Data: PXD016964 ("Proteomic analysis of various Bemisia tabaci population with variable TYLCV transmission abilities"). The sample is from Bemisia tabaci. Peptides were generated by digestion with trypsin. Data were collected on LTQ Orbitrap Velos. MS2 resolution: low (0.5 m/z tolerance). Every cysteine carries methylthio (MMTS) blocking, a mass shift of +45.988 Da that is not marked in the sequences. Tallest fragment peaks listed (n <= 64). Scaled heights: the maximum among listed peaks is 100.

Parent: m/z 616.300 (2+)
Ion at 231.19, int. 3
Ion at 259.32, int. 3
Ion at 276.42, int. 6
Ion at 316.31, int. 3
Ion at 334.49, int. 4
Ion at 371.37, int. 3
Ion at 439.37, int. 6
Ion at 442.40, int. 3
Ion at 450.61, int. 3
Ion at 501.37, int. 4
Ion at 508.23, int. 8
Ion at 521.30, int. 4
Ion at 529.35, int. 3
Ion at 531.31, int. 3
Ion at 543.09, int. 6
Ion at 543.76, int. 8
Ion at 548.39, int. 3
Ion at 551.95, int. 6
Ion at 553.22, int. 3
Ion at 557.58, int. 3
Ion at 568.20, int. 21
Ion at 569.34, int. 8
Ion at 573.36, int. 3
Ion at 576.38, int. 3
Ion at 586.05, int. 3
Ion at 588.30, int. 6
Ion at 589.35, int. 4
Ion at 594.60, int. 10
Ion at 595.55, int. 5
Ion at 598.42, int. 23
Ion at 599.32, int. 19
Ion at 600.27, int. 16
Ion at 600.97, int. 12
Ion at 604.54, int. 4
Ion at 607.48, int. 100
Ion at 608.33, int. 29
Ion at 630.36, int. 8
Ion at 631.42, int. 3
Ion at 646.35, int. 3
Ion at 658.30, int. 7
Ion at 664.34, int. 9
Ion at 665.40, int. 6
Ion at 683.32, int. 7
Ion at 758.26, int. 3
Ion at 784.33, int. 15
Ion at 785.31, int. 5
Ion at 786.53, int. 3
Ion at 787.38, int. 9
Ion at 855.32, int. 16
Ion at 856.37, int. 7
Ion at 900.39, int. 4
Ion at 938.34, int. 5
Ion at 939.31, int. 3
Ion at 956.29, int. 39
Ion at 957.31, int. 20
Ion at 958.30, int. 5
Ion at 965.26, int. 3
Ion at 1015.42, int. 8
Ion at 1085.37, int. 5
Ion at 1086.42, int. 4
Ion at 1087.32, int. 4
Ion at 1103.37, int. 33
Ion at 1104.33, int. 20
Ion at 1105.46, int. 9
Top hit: KFTATDETYR
Conf.: secure
Formula: C54H82N14O19
Cleavages seen: 6 of 9
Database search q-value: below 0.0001
Measured neutral mass: 1230.585 Da
Order not fixed by the main ion series: E7-R10
Explained peaks: y4 at 568.20, y5 at 683.32, y6 at 784.33, y7 at 855.32, y8 at 956.29, y9 at 1103.37, b6 at 664.34, y8-H2O at 938.34, y9-H2O at 1085.37, b5-H2O at 531.31, b6-H2O at 646.35, parent-H2O^2 at 607.48, y4 isotope at 569.34, y6 isotope at 785.31, y7 isotope at 856.37, y8 isotope at 957.31, y9 isotope at 1104.33